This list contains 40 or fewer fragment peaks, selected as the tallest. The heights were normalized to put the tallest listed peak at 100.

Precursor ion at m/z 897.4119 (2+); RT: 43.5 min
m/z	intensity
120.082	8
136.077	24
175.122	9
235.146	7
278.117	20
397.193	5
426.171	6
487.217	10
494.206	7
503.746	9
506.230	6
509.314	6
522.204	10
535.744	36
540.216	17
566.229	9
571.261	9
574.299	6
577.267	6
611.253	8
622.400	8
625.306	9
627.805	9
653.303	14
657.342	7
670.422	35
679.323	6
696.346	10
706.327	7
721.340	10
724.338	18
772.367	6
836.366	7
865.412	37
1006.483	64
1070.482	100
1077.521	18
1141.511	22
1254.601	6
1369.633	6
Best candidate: GGYFDLAPHDM(+15.99)GENVR
Confidence: firm
Could also be: none
Mods: oxidation on M11 | Elemental formula: C77H112N22O26S | Precursor mass error: +14.1 ppm | Share of listed intensity explained: 83% | Cleavages seen: 10 of 15 | Residues whose order the peaks leave open: G1-Y3, G12-V15
Annotated peaks: 175.122 y(1); 574.299 y(5); 721.340 y(6); 836.366 y(7); 487.217 y(8)²⁺; 1070.482 y(9); 535.744 y(9)²⁺; 1141.511 y(10); 571.261 y(10)²⁺; 1254.601 y(11); 627.805 y(11)²⁺; 1369.633 y(12); 278.117 b(3); 540.216 b(5); 653.303 b(6); 724.338 b(7); 657.342 y(6)-CH4SO; 772.367 y(7)-CH4SO; 1006.483 y(9)-CH4SO; 503.746 y(9)-CH4SO²⁺; 1077.521 y(10)-CH4SO; 522.204 b(5)-H2O; 706.327 b(7)-H2O; 625.306 a(6); 696.346 a(7); 865.412 prec-CH4SO²⁺; 426.171 int YFD; 120.082 imm(F); 136.077 imm(Y)

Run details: Experimental condition: material: bacterial cells; medium: meat simulation medium; time: exponential growth phase. Protein digestion was performed with trypsin. Fragmentation was carried out by HCD, with Q Exactive HF-X as the instrument.